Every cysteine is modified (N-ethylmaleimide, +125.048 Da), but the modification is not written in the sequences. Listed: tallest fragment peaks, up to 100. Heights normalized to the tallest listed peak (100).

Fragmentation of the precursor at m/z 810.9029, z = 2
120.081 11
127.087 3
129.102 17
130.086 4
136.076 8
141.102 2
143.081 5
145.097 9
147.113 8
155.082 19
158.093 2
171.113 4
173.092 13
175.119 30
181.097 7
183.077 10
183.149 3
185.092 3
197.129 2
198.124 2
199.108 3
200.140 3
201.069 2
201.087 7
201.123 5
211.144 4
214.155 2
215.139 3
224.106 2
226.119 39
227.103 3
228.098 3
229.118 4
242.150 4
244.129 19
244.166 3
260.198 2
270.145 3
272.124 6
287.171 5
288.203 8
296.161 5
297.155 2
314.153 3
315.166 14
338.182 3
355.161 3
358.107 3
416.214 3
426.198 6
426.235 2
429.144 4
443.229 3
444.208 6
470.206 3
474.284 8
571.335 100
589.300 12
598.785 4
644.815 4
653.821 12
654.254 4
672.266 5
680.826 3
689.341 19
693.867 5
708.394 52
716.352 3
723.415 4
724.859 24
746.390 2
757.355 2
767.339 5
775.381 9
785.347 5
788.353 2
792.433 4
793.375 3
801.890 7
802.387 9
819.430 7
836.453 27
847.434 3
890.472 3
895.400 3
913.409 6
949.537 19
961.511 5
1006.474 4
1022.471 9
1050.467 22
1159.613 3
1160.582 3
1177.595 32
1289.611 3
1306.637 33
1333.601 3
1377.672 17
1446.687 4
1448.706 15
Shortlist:
1) ATAAECLQHPWLR 99%
Mods: only the fixed ones | Calculated mass: 1619.7878 Da | Bond coverage: 12 of 12 | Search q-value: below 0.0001 | Observed mass: 1619.791 Da
Identified fragments: y1 = 175.119, y2 = 288.203, y3 = 474.284, y4 = 571.335, y5 = 708.394, y6 = 836.453, y7 = 949.537, y8 = 1177.595, y8²⁺ = 589.300, y9 = 1306.637, y9²⁺ = 653.821, y10 = 1377.672, y10²⁺ = 689.341, y11 = 1448.706, y11²⁺ = 724.859, y12²⁺ = 775.381, b2 = 173.092, b3 = 244.129, b4 = 315.166, b5 = 444.208, b6 = 672.266, b7 = 785.347, b8 = 913.409, b9 = 1050.467, b11 = 1333.601, b12 = 1446.687, y1-NH3 = 158.093, y6-NH3 = 819.430, y9-NH3 = 1289.611, y9-H2O²⁺ = 644.815, y10-NH3²⁺ = 680.826, y11-NH3²⁺ = 716.352, b2-H2O = 155.082, b3-H2O = 226.119, b4-H2O = 297.155, b5-H2O = 426.198, b6-H2O = 654.254, b7-H2O = 767.339, b8-H2O = 895.400, a2 = 145.097, a4 = 287.171, a5 = 416.214, a7 = 757.355, a9 = 1022.471, p-H2O²⁺ = 801.890, p-NH3²⁺ = 802.387, AA internal = 143.081, AE-H2O internal = 183.077, AE internal = 201.087, LQ-CO internal = 214.155, LQ internal = 242.150, AAE internal = 272.124, EC internal = 358.107, AEC internal = 429.144, CLQ internal = 470.206

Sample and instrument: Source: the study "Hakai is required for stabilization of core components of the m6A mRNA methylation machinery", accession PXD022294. The sample derives from Drosophila melanogaster. Conditions of this sample: strain: S2R+; material: cells; genotype: control knockdown (lacZ dsRNA). Protein cleavage by trypsin. Fragment spectra were generated by HCD and measured on Q Exactive Plus.